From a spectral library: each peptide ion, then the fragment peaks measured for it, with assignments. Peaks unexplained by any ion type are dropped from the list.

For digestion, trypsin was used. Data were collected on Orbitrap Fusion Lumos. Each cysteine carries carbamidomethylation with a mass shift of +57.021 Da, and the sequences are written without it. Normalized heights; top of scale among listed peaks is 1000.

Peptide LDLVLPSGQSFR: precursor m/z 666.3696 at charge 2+
```text
#1 101.071;18 imm(Q)
#2 175.119;54 y1
#3 185.165;227 internal LV-CO
#4 201.123;31 a2
#5 213.160;102 internal LV
#6 229.118;104 b2
#7 314.207;14 a3
#8 328.186;86 internal DLV
#9 342.201;269 b3
#10 413.275;58 a4
#11 441.270;112 b4
#12 681.332;38 y6
#13 778.383;1000 y7
#14 891.466;365 y8
```
Probability correct: 99%

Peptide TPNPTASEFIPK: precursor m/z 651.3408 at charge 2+
```text
#1 120.081;102 imm(F)
#2 129.102;139 y1-H2O
#3 147.113;129 y1
#4 171.112;188 a2
#5 184.108;57 internal PN-CO
#6 199.107;323 b2
#7 212.102;237 internal PN
#8 226.154;156 y2-H2O
#9 244.165;1000 y2
#10 270.144;44 internal PTA
#11 295.140;44 b3-H2O
#12 313.151;81 b3
#13 486.217;61 internal PTASE
#14 720.388;91 y6
#15 780.353;74 b8-H2O
#16 791.432;104 y7
#17 798.363;133 b8
#18 892.477;109 y8
#19 945.436;109 b9
#20 989.528;538 y9
#21 1103.572;81 y10
```
Probability correct: 99%